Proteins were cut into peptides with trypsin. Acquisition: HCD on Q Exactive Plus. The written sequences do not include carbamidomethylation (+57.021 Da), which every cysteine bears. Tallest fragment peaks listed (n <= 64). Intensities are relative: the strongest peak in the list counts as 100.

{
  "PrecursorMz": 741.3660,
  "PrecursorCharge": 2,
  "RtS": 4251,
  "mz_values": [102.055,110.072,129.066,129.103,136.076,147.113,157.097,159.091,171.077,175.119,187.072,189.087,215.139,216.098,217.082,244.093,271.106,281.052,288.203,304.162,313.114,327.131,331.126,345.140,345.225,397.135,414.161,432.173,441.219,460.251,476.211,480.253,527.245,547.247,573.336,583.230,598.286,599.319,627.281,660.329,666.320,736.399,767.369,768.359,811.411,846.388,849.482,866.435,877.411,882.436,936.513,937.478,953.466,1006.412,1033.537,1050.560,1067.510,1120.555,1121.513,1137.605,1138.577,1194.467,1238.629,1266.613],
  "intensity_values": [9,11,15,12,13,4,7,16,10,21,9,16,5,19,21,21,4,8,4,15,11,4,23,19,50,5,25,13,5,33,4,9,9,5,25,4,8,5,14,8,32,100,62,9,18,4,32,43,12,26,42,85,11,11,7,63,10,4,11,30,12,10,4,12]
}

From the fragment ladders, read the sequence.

In neutral form, the 2+ precursor at m/z 741.3660 has a mass of 1480.717 Da.

Series: y; read from: C-terminus; start: water plus a proton (19.018):
y1 175.119: +156.101 = R
y2 288.203: +113.084 = L/I
y3 345.225: +57.022 = G
y4 460.251: +115.026 = D
y5 573.336: +113.085 = L/I
y6 736.399: +163.063 = Y
y7 849.482: +113.083 = L/I
y8 936.513: +87.031 = S
y9 1050.560: +114.047 = N
y11 1238.629: +188.069 = a gap consistent with G + M, or S + T
Remainder from the last y ion to MH+: 243.10 = a gap consistent with D + Q, or E + N, or G + W

b series read N-terminus first; origin at a proton (1.007):
b 129.066: +128.059 = a gap consistent with Q, or A + G
b 244.093: +115.027 = D
b 345.140: +101.047 = T
b 432.173: +87.033 = S

Reading, N- to C-terminus: [gap 128.059]DTSNSLYLDGLR (unresolved stretches are given as masses). Read L as L or I.

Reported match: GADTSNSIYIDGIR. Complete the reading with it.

128.059 = GA (calculated 128.059)
The peptide's calculated mass is 1480.716 Da.

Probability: 99%
Ion assignments:
* 129.066 = b2
* 136.076 = immonium Y
* 171.077 = TS-H2O internal
* 175.119 = y1
* 187.072 = AD internal
* 189.087 = TS internal
* 216.098 = a3
* 217.082 = DT internal
* 244.093 = b3
* 288.203 = y2
* 327.131 = b4-H2O
* 345.140 = b4
* 345.225 = y3
* 414.161 = b5-H2O
* 432.173 = b5
* 460.251 = y4
* 573.336 = y5
* 736.399 = y6
* 849.482 = y7
* 936.513 = y8
* 1033.537 = y9-NH3
* 1050.560 = y9
* 1120.555 = y10-NH3
* 1238.629 = y11